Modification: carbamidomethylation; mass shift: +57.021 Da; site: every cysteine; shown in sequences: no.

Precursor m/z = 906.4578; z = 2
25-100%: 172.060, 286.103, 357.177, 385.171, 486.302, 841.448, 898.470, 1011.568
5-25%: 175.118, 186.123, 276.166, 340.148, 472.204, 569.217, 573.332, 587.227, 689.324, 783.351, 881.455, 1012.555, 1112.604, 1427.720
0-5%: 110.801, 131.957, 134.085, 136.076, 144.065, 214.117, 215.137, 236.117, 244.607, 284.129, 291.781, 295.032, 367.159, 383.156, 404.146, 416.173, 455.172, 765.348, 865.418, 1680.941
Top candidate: [Acetyl]-ENVSDLTLGPGNSPITR [99%]
Mods: acetylation on the N-terminus
Formula: C76H126N22O29
Precursor mass error: -2.8 ppm
Explained intensity: 84%
Backbone bonds with an ion: 12 of 16
Source protein: AMMECR1-like protein (AMMECR1L, Q6DCA0)
Residues: 62-78
Taxon: Homo sapiens
Precursor neutral mass: 1810.901 Da
Stretches of unproven order: T7-L8, P10-N12, P14-I15
Explained peaks:
a1 144.065
b1 172.060
y1 175.118
int. NV-CO 186.123
int. NV 214.117
int. LT 215.137
y2 276.166
b2 286.103
a3 357.177
b3-H2O 367.159
b3 385.171
b4-NH3 455.172
b4 472.204
y4 486.302
b5-H2O 569.217
y5 573.332
b5 587.227
b7-H2O 783.351
y8 841.448
y9-NH3 881.455
y9 898.470
y11 1112.604

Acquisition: The specimen is from Homo sapiens. Digestion enzyme: trypsin. The fragmentation method was HCD.